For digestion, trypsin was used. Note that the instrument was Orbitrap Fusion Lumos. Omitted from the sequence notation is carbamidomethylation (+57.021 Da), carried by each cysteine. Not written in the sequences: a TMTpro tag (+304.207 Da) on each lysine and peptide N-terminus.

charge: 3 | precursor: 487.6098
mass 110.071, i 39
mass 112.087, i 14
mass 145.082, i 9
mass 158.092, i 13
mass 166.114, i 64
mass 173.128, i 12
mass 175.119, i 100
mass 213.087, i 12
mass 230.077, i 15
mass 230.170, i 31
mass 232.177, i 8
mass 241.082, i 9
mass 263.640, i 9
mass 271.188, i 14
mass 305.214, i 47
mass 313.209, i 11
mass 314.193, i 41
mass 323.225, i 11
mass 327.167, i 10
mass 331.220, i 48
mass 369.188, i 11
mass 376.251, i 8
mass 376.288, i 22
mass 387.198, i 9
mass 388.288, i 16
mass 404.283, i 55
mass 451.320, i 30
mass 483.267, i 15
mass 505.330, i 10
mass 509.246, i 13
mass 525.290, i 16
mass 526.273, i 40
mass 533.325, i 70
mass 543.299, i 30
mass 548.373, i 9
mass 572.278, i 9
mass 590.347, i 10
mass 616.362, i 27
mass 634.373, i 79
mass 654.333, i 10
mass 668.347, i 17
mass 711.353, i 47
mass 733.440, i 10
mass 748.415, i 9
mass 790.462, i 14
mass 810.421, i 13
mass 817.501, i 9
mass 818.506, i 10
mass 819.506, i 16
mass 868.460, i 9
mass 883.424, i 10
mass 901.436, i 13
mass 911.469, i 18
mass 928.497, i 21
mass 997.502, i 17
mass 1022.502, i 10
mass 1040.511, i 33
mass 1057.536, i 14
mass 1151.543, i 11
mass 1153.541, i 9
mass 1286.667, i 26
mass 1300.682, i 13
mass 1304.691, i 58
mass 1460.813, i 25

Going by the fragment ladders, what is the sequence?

At charge 3+, a precursor m/z of 487.6098 gives a neutral mass of 1459.808 Da.

y ladder, read from the C-terminal end, beginning with water plus a proton (19.018):
y1 175.119: +156.101 = R
y2 331.220: +156.101 = R
y4 543.299: +212.079 = tentatively D + P, order unknown
y(n) 928.497: +385.198 = residues not identified by this step
y(n) 1057.536: +129.039 = E
Remainder from the last y ion to MH+: 403.28 = V with the terminal +304.21

b ladder, starting at 1.007 for a proton, read from the N-terminus:
b1 404.283: +403.276 = V with the terminal +304.21
b2 533.325: +129.042 = E
b3 634.373: +101.048 = T
b4 733.440: +99.067 = V
b5 790.462: +57.022 = G

Across the two ladders, b 790.462 to the complement of y 543.299: 128.06 = Q

Partial sequence: VETVGQ[212.079]RR.

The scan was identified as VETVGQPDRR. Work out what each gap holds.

Gap 212.079 -> PD (212.080)
The peptide's calculated mass is 1459.807 Da.

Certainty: secure, 99%
Peaks accounted for:
175.119: y1
331.220: y2
166.114: y2++
543.299: y4
928.497: y8
1057.536: y9
404.283: b1
533.325: b2
634.373: b3
733.440: b4
790.462: b5
158.092: y1-NH3
313.209: y2-H2O
314.193: y2-NH3
525.290: y4-H2O
526.273: y4-NH3
263.640: y4-NH3++
654.333: y5-NH3
711.353: y6-NH3
810.421: y7-NH3
911.469: y8-NH3
1040.511: y9-NH3
616.362: b3-H2O
376.288: a1
505.330: a2
1460.813: prec
213.087: int PD
369.188: int PDR
112.087: immonium R-NH3
305.214: whole tag